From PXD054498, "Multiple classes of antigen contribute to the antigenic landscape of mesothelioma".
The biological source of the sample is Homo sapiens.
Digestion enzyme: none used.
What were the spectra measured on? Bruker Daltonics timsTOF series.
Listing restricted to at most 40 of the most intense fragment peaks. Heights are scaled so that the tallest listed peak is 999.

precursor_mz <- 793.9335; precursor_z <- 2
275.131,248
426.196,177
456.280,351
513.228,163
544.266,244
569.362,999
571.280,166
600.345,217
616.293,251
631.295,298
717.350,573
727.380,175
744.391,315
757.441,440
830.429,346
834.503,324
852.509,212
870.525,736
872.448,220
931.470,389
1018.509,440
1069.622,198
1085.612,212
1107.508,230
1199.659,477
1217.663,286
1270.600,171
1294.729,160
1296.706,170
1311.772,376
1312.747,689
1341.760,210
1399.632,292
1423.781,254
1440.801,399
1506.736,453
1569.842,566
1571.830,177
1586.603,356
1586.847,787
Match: IDKVISTITNNIQQ
P(correct): 99%
Runners-up: -
PTMs: none; Mass error: -9.5 ppm; Intensity explained: 58%; Bonds covered: 10 of 13; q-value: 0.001; From protein: Transforming growth factor-beta-induced protein ig-h3 (TGFBI, Q15582); Protein positions: 232-245
Ion assignments: y2 = 275.13; b4 = 456.28; b5 = 569.36; y5 = 616.29; y6 = 717.35; b7 = 757.44; y7 = 830.43; b8-18 = 852.51; b8 = 870.53; y8 = 931.47; y9 = 1018.51; b10 = 1085.61; b11 = 1199.66; b12-18 = 1294.73; b12 = 1312.75; b13-17 = 1423.78; b13 = 1440.80; parent = 1586.85